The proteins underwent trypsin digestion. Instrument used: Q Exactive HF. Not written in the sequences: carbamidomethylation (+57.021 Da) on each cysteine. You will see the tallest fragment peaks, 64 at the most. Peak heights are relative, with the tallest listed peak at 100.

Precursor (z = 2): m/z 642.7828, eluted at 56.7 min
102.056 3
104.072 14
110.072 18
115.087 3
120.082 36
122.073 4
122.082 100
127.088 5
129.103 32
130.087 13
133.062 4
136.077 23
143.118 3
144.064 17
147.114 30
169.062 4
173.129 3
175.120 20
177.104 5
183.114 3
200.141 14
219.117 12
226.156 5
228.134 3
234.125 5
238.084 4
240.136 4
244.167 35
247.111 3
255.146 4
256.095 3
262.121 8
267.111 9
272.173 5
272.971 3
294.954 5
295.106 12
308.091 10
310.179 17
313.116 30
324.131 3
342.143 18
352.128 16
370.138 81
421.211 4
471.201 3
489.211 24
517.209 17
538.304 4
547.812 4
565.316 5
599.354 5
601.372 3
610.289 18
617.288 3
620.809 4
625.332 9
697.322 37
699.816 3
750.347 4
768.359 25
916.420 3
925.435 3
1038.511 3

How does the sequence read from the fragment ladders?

The precursor m/z of 642.7828 at charge 2+ translates to a neutral mass of 1283.551 Da.

y-ion ladder, read starting at the C-terminus, from H2O plus a proton (19.018):
y1 147.114: +128.096 = K
y2 310.179: +163.065 = Y
y? 610.289: +300.110 = a gap (could be H + Y, or N + W, in either order)
y? 697.322: +87.033 = S
y? 768.359: +71.037 = A
What remains between the final y ion and the whole peptide (MH+)? 516.20 = residues not identified by this step

Here is the b series, read from the N-terminus and starting from a proton (1.007):
b? 169.062: +168.055 = residues not identified by this step
b? 256.095: +87.033 = S
b? 313.116: +57.021 = G
b? 370.138: +57.022 = G
b? 517.209: +147.071 = F

Result: <gap 168.055>SGGFAS<gap 300.110>YK, incomplete where a mass is shown.

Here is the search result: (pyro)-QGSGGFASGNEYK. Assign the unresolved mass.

168.055 Da is (pyro)-QG, whose residues add up to 168.053.
300.110 Da is GNE, whose residues add up to 300.107.
The whole peptide comes to 1283.542 Da, against 1283.551 measured.

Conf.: secure, 99%
Peak assignments: 102.056 = immonium E, 120.082 = immonium F, 129.103 = y1-18, 130.087 = y1-17, 136.077 = immonium Y, 147.114 = y1, 169.062 = b2, 219.117 = internal-FA, 238.084 = b3-18, 256.095 = b3, 262.121 = internal-GGF, 295.106 = b4-18, 310.179 = y2, 313.116 = b4, 342.143 = a5, 352.128 = b5-18, 370.138 = b5, 421.211 = y3-18, 489.211 = a6, 517.209 = b6, 610.289 = y5, 697.322 = y6, 750.347 = y7-18, 768.359 = y7